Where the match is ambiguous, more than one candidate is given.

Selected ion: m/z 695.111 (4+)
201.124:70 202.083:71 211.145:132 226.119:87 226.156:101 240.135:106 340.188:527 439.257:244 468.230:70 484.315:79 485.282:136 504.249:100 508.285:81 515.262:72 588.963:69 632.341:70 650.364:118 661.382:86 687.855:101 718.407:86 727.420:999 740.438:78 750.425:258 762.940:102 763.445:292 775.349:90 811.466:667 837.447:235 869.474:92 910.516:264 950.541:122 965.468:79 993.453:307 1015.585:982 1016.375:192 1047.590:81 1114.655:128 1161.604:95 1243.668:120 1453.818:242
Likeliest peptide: SNC(+57.02)KPSTFAYPAPLEVPKEKEKEK, fairly high, 90%
Elemental formula: C124H197N31O39S
Share of listed intensity explained: 65%
Bond coverage: 9 of 23
From protein: 26S proteasome non-ATPase regulatory subunit 1 (PSMD1, Q99460)
Location: 804-827
Stretches of unproven order: S1-N2, C3-T7, F8-A9, P13-E15, P17-E19, K20-K24
Explained peaks: b2 (202.083), int PL (211.145), int KP (226.156), int PLE (340.188), int PLEV (439.257), y12+++ (485.282), int PSTFA (504.249), y5 (661.382), y12-H2O++ (718.407), y12++ (727.420), int PKEKEK (740.438), y13++ (762.940), b7 (775.349), y14++ (811.466), b9 (993.453), y8 (1015.585), y9 (1114.655), y12 (1453.818)

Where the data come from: This one is from Homo sapiens. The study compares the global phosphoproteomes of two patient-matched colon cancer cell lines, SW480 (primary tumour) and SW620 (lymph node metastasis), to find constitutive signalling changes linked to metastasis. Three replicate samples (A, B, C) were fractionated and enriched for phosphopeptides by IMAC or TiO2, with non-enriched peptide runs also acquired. Sample conditions: material: cultured colon cancer cells; method: Q Exactive LC-MS/MS. Digestion: trypsin. Tandem mass spectra were obtained by HCD.